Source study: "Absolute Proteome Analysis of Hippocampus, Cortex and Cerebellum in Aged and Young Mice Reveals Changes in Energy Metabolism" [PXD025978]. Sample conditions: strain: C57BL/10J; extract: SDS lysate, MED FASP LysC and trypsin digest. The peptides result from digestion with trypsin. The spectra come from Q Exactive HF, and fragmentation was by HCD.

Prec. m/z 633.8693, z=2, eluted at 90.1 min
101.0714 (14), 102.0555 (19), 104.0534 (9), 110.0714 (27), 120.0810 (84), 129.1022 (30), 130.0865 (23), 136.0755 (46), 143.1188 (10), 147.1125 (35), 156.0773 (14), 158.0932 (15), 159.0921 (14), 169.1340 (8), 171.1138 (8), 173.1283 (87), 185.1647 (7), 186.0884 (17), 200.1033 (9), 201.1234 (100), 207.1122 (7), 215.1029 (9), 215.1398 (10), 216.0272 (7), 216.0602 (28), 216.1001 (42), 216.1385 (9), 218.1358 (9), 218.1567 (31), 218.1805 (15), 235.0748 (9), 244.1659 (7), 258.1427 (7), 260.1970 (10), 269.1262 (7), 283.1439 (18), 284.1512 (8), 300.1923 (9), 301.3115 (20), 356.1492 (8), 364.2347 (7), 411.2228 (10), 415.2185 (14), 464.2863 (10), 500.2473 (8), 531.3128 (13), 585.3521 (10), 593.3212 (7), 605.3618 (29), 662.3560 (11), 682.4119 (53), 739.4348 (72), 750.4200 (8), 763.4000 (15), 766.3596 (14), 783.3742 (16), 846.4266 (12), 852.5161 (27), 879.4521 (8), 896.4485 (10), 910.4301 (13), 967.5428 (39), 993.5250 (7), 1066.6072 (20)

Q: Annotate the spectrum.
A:
ion	m/z
immonium E	102.06
y1-H2O	129.10
y1-NH3	130.09
y1	147.11
a2	173.13
b2	201.12
y2-H2O	258.14
b3	300.19
b4	415.22
y6	682.41
y7	739.43
y8	852.52
y9	967.54
y10	1066.61

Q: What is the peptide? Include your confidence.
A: SLVDLGPPLVEK (near certain)

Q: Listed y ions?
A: y1, y6, y7, y8, y9 and y10.

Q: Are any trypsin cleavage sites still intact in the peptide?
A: No missed cleavages.

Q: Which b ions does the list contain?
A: b2, b3 and b4.